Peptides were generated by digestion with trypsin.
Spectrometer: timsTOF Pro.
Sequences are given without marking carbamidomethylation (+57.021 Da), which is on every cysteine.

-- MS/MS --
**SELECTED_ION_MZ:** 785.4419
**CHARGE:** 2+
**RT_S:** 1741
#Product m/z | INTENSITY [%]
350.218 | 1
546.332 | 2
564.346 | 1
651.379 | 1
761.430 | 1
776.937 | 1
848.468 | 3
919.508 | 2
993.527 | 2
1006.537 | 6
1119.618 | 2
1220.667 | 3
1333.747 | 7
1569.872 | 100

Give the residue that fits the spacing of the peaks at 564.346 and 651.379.
The spacing comes out at 87.033. That corresponds to serine (S), residue mass 87.032.

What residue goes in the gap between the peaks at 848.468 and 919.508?
For a gap of 71.040, the match is alanine (A), with residue mass 71.037.

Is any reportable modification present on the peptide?
No, none to report.

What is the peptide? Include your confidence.
HVLTLSASTTIADLK
Match confidence: very strong, 99%

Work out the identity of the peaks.
- 1569.872: parent+
- 1333.747: y13+
- 1006.537: y10+
- 1220.667: y12+
- 848.468: y8+
- 993.527: b10-H2O+
- 1119.618: y11+
- 919.508: y9+
- 546.332: b5-H2O+
- 564.346: b5+
- 776.937: parent-NH3++
- 761.430: y7+
- 651.379: b6+
- 350.218: b3+

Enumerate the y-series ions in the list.
y7, y8, y9, y10, y11, y12 and y13.

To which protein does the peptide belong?
Deubiquitination-protection protein dph1 (PDIGIT_LOCUS12926, A0A9W4USX6), residues 26 to 40.